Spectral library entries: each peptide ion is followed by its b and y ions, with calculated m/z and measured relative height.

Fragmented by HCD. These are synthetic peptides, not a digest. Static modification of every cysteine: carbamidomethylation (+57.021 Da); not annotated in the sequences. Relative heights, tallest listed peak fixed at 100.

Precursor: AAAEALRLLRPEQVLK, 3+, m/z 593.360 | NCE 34
    143.081,16 (b2)
    147.113,35 (y1)
    214.119,4 (b3)
    260.197,13 (y2)
    342.195,3 (b7 2+)
    343.161,2 (b4)
    359.265,2 (y3)
    414.198,1 (b5)
    533.330,8 (b10 2+)
    548.348,1 (y9 2+)
    646.378,27 (b12 2+)
    682.940,2 (y11 2+)
    710.407,100 (b13 2+)
    713.419,4 (y6)
    718.459,8 (y12 2+)
    759.941,85 (b14 2+)
    782.980,9 (y13 2+)
    816.483,60 (b15 2+)
    818.499,34 (y14 2+)
    854.017,17 (y15 2+)
    909.552,2 (b9)

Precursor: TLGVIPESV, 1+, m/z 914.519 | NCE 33
    118.086,3 (y1)
    205.118,9 (y2)
    215.139,26 (b2)
    272.160,68 (b3)
    334.161,6 (y3)
    371.229,62 (b4)
    431.214,100 (y4)
    484.313,7 (b5)
    544.298,14 (y5)

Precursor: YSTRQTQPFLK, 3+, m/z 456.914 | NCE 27
    147.113,7 (y1)
    251.103,6 (b2)
    252.663,4 (y4 2+)
    260.197,8 (y2)
    369.182,2 (b6 2+)
    407.265,3 (y3)
    433.212,3 (b7 2+)
    481.738,1 (b8 2+)
    504.318,34 (y4)
    509.296,3 (y8 2+)
    559.819,41 (y9 2+)
    603.336,100 (y10 2+)
    636.310,2 (b5)
    733.424,2 (y6)
    737.358,5 (b6)
    865.416,3 (b7)